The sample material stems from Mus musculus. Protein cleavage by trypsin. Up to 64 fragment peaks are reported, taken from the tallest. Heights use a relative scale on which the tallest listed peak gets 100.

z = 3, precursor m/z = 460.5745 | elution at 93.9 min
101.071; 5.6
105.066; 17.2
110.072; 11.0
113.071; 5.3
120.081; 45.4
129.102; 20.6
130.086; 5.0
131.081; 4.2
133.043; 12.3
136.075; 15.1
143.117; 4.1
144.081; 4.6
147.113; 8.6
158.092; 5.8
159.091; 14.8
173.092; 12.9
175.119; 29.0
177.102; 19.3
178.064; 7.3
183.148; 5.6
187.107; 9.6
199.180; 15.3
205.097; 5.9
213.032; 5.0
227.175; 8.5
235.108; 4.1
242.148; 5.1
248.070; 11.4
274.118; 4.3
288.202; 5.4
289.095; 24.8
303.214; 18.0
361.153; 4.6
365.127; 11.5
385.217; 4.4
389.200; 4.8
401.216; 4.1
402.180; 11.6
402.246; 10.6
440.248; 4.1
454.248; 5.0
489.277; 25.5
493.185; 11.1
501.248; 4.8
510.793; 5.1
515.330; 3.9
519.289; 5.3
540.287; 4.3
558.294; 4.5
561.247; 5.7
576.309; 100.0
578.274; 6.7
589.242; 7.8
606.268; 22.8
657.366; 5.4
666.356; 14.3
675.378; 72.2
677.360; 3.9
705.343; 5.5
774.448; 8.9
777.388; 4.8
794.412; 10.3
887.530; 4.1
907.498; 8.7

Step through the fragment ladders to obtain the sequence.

Converting the precursor at m/z 460.5745 (3+) to neutral mass gives 1378.702 Da.

Beginning at water plus a proton (19.018), read the y ions from the C-terminus:
y1 175.119: +156.101 = R
y2 288.202: +113.083 = L/I
y3 402.246: +114.044 = N
y4 489.277: +87.031 = S
y5 576.309: +87.032 = S
y6 675.378: +99.069 = V
y7 774.448: +99.070 = V
y8 887.530: +113.082 = L/I
The last y ion falls 492.18 short of MH+, which corresponds to an open gap

b series | from N-terminus | start H+ (1.007):
b2 205.097: +204.090 = a gap, perhaps F + G
b3 365.127: +160.030 = C(+57.02)
b4 493.185: +128.058 = Q
b5 606.268: +113.083 = L/I
b6 705.343: +99.075 = V

These steps get as far as [204.090 Da]C(cam)QLVVSSNLR, leaving the gaps open. L = Leu or Ile.

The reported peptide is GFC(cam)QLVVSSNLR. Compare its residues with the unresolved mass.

204.090: GF, 204.090 by calculation
Total: 1378.703 Da calculated, 1378.702 Da from the precursor.

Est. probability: 99%
Assigned peaks: 175.12 is y1+; 288.20 is y2+; 402.25 is y3+; 489.28 is y4+; 576.31 is y5+; 675.38 is y6+; 774.45 is y7+; 887.53 is y8+; 205.10 is b2+; 365.13 is b3+; 493.19 is b4+; 606.27 is b5+; 705.34 is b6+; 158.09 is y1-NH3+; 385.22 is y3-NH3+; 558.29 is y5-H2O+; 657.37 is y6-H2O+; 589.24 is b5-NH3+; 177.10 is a2+; 578.27 is a5+; 187.11 is VS internal; 242.15 is QL internal; 289.10 is C(cam)Q internal; 402.18 is C(cam)QL internal; 501.25 is C(cam)QLV internal; 101.07 is Q immonium; 120.08 is F immonium; 133.04 is C(cam) immonium